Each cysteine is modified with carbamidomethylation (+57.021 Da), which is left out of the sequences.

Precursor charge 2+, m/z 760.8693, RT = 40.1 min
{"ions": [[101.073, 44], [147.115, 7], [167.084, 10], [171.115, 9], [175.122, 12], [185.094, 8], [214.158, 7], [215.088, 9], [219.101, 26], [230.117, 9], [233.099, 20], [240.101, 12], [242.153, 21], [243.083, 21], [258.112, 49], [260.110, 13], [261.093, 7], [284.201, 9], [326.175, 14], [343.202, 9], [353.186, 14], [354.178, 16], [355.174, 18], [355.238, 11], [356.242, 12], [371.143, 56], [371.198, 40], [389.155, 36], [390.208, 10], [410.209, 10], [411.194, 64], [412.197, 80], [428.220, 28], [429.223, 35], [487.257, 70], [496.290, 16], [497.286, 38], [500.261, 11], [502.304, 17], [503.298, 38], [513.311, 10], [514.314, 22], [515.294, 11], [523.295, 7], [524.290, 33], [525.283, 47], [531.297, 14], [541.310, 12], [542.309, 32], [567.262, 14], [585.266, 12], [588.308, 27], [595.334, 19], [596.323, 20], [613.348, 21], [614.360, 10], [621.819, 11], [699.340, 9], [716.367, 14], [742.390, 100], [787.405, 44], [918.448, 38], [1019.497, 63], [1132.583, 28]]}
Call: EMQLTMAQTPNEK
Confidence: 0.99
Modifications: none
Chemical formula: C62H105N17O23S2
Calculated monoisotopic mass: 1519.7011 Da
Precursor mass error: +15.1 ppm
Labelled peaks: Imm-Q at 101.073, y1 at 147.115, a2 at 233.099, b2-H2O at 243.083, b2 at 261.093, internal QLT at 343.202, b3-H2O at 371.143, b3 at 389.155, y3 at 390.208, y4 at 487.257, y5 at 588.308, y11-H2O^2 at 621.819, y6-NH3 at 699.340, y6 at 716.367, y7 at 787.405, y8 at 918.448, y9 at 1019.497, y10 at 1132.583

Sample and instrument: Sample conditions: material: bacterial cells; medium: meat simulation medium; time: exponential growth phase. Proteins were proteolysed with trypsin. Mass spectrometer Q Exactive HF-X, fragmentation HCD.